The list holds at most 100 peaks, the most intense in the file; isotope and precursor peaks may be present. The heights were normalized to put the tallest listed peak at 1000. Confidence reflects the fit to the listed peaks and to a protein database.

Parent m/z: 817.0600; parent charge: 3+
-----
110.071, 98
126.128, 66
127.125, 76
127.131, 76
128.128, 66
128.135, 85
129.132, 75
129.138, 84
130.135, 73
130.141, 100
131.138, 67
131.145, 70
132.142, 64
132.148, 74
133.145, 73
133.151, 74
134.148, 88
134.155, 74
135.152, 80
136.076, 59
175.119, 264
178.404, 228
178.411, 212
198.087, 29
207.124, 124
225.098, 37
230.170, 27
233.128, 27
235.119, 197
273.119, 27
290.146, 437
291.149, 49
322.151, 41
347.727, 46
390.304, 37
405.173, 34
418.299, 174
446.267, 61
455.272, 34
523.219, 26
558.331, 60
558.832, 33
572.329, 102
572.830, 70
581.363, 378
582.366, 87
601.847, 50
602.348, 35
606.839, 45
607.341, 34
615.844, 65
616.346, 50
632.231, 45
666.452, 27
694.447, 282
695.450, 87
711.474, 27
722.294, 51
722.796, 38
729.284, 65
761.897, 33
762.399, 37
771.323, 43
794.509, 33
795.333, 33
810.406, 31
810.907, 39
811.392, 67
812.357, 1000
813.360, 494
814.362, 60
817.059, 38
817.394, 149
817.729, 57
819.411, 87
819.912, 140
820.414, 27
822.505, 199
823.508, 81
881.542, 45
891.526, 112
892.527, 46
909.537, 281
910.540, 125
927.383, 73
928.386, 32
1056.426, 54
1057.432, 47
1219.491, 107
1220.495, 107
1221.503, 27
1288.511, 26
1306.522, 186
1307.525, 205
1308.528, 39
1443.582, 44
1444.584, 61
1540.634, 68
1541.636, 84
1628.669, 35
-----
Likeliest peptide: [+304.2071]-LYLQSPHSYEDPYFDDR
Confidence in the match: firm, 99%
Modifications: a TMTpro tag on the N-terminus | Molecular formula: C106[13C]7H158N24[15N]2O35 | Theoretical neutral mass: 2448.1558 Da | Intensity explained: 88% | Bonds covered: 14 of 16 | Protein match: Plakophilin-4 (PKP4, Q99569) | Residues: 1131-1147 | Precursor neutral mass: 2448.158 Da | Residues whose order the peaks leave open: P12-F14
Fragment ions: Imm-H (110.071), reporter ion (126.128), reporter ion (127.125), reporter ion (127.131), reporter ion (128.128), reporter ion (128.135), reporter ion (129.132), reporter ion (129.138), reporter ion (130.135), reporter ion (130.141), reporter ion (131.138), reporter ion (131.145), reporter ion (132.142), reporter ion (132.148), reporter ion (133.145), reporter ion (133.151), reporter ion (134.148), reporter ion (134.155), reporter ion (135.152), Imm-Y (136.076), y1 (175.119), internal PH-CO (207.124), internal HS (225.098), internal PH (235.119), y2-NH3 (273.119), y2 (290.146), y2 isotope (291.149), internal SPH (322.151), a1 (390.304), y3 (405.173), b1 (418.299), internal DPYF (523.219), b7 2+ (572.329), b7 2+ isotope (572.830), b2 (581.363), b2 isotope (582.366), b8-H2O 2+ (606.839), b8-H2O 2+ isotope (607.341), b8 2+ (615.844), b8 2+ isotope (616.346), a3 (666.452), b3 (694.447), b3 isotope (695.450), y11 2+ (722.294), y11 2+ isotope (722.796), internal PHSYED (729.284), b10 2+ (761.897), b10 2+ isotope (762.399), a4 (794.509), y6-NH3 (795.333), b11-H2O 2+ (810.406), b11-H2O 2+ isotope (810.907), parent-NH3 3+ (811.392), y6 (812.357), y6 isotope (813.360), y6 2nd isotope (814.362), parent 3+ (817.059), b11 2+ (819.411), b11 2+ isotope (819.912), b11 2+ 2nd isotope (820.414), b4 (822.505), b4 isotope (823.508), a5 (881.542), b5-H2O (891.526), b5-H2O isotope (892.527), b5 (909.537), b5 isotope (910.540), y7 (927.383), y7 isotope (928.386), y8 (1056.426), y8 isotope (1057.432), y9 (1219.491), y9 isotope (1220.495), y9 2nd isotope (1221.503), y10-H2O (1288.511), y10 (1306.522), y10 isotope (1307.525), y10 2nd isotope (1308.528), y11 (1443.582), y11 isotope (1444.584), y12 (1540.634), y12 isotope (1541.636)

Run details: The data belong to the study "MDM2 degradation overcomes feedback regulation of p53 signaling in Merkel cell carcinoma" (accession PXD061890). The sample comes from Homo sapiens. Protease used: trypsin. Note that the data were acquired on Orbitrap Fusion Lumos with HCD fragmentation.